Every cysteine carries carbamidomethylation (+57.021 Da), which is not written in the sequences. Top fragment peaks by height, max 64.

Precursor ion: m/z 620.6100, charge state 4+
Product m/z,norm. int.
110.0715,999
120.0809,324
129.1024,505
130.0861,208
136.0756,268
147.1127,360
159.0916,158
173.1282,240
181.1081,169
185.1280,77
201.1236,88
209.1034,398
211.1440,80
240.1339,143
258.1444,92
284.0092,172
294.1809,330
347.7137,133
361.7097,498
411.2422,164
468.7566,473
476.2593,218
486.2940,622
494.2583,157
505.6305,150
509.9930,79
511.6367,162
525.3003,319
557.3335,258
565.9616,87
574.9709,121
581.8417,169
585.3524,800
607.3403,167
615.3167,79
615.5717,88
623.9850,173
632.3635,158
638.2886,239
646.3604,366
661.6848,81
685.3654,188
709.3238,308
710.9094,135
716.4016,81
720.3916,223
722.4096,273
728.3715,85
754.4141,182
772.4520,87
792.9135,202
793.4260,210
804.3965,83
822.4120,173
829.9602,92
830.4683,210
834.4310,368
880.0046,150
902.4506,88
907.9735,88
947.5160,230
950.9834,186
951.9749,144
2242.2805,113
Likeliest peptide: RMLLAHVDLIEKLLNYAPLEK
ID confidence: 0.99
Modified residues: none | Chemical formula: C114H191N29O30S | Monoisotopic mass: 2478.4032 Da | Mass error: +3.1 ppm | Share of listed intensity explained: 60% | Backbone bonds with an ion: 14 of 20 | Protein match: DNA-directed RNA polymerases I, II, and III subunit RPABC5 (POLR2L, P62875) | Position in protein: 47-67 | Neutral mass: 2478.411 Da | Residues whose order the peaks leave open: R1-L3, L4-A5, K12-L13, P18-E20
Marked peaks: 110.0715 immonium H, 129.1024 y1-H2O, 130.0861 y1-NH3, 136.0756 immonium Y, 147.1127 y1, 181.1081 int AH-CO, 185.1280 int LA, 201.1236 b3^2+, 209.1034 int AH, 211.1440 int PL, 258.1444 y2-H2O, 361.7097 b6^2+, 411.2422 b7^2+, 468.7566 b8^2+, 486.2940 y4, 511.6367 b13^3+, 525.3003 b9^2+, 557.3335 y5, 581.8417 b10^2+, 585.3524 b5, 632.3635 y16^3+, 646.3604 b11^2+, 720.3916 y6, 722.4096 b6, 772.4520 y13^2+, 829.9602 y14^2+, 834.4310 y7, 947.5160 y8

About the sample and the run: organism=Homo sapiens. The proteins underwent trypsin digestion. Precursor fragmentation: HCD.